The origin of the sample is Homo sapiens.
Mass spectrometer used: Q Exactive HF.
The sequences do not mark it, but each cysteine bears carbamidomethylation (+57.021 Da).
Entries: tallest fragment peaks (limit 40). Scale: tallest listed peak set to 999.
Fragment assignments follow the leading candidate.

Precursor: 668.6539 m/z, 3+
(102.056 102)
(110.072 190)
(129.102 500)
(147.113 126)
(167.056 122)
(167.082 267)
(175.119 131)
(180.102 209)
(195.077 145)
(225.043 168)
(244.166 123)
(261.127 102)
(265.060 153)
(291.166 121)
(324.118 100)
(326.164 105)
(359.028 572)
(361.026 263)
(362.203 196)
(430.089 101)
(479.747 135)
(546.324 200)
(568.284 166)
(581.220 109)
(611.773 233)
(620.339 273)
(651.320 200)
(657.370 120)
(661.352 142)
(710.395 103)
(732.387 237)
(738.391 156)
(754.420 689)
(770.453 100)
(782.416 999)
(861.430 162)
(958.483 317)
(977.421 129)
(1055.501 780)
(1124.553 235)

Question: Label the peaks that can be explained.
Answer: 147.11 = y1 | 291.17 = y3 | 362.20 = y4 | 546.32 = y6 | 661.35 = y7 | 732.39 = y8 | 861.43 = y9 | 958.48 = y10 | 479.75 = y10++ | 611.77 = y12++ | 568.28 = b5 | 782.42 = b7 | 129.10 = y1-H2O | 1124.55 = y12-H3PO4 | 651.32 = b6-H2O | 326.16 = b6-H2O++ | 754.42 = a7 | 102.06 = immonium E

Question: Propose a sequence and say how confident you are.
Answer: DRAPQTLPS(ph)PEADALAGSK (0.98)

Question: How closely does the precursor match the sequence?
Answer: The m/z should be 668.6526 in theory, so the error is +1.9 ppm.

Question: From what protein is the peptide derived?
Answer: Homeobox protein Hox-C9 (HOXC9, P31274), residues 151 to 169.

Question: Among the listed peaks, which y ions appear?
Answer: y1, y3, y4, y6, y7, y8, y9, y10 and y12.

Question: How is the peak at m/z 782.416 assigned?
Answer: The peak at m/z 782.416 comes from b7, that is, the first 7 residues (DRAPQTL), charge 1+.